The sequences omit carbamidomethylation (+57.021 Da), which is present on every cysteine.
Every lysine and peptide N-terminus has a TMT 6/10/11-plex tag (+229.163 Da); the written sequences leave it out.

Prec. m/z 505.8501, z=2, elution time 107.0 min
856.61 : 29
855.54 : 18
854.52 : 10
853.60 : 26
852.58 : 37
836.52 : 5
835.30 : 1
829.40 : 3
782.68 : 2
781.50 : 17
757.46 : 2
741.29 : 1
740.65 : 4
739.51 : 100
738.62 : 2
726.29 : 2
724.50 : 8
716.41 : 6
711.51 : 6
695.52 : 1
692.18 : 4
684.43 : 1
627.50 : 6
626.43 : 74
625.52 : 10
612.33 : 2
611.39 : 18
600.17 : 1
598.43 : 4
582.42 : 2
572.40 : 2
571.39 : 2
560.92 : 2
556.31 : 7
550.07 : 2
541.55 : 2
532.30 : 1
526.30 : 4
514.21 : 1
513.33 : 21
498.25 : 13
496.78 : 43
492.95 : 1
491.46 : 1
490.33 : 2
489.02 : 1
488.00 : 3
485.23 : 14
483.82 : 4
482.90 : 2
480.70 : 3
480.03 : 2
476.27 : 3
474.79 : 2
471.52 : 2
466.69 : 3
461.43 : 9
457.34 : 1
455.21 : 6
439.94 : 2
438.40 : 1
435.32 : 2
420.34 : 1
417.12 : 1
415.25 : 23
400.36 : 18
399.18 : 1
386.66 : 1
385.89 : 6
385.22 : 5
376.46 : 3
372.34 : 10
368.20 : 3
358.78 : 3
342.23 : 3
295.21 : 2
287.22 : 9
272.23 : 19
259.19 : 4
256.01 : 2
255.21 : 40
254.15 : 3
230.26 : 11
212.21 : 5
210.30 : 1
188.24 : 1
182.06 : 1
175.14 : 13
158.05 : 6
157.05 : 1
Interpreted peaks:
ion	m/z
y1	175.14
y2	272.23
y3	385.22
y4	498.25
y5	611.39
y6	724.50
b1	287.22
b2	400.36
b3	513.33
b4	626.43
b5	739.51
b6	836.52
y1-NH3	158.05
y2-H2O	254.15
y3-NH3	368.20
a1	259.19
a2	372.34
a3	485.23
a4	598.43
a5	711.51
p-H2O^2+	496.78
b3 isotope	514.21
y5 isotope	612.33
b4 isotope	627.50
b5 isotope	740.65
Top hit: GLLLIPR
Confidence in the match: almost certain, 99%
Competing matches: nothing close
Modifications: only the fixed ones
Matched intensity: 53%
Bond coverage: 6 of 6
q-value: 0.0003
Protein: Glycogen debranching enzyme (PAPYR_5993, A0ABQ8UKS1)
Species: Paratrimastix pyriformis
Observed mass: 1009.686 Da
Stretches of unproven order: none

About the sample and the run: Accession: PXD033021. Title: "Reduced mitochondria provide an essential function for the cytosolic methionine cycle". The origin of the sample is Paratrimastix pyriformis. The study maps the subcellular proteome of the free-living anaerobic flagellate Paratrimastix pyriformis, which has reduced mitochondria, using LOPIT. Differential centrifugation fractions were TMT-labelled, pooled into one multiplex and split into high-pH reversed-phase fractions, to assign proteins to organelles including those of one-carbon folate metabolism. Digestion was done with trypsin. The spectra come from Orbitrap Fusion, and fragmentation was by CID. Fragment tolerance: 0.5 m/z.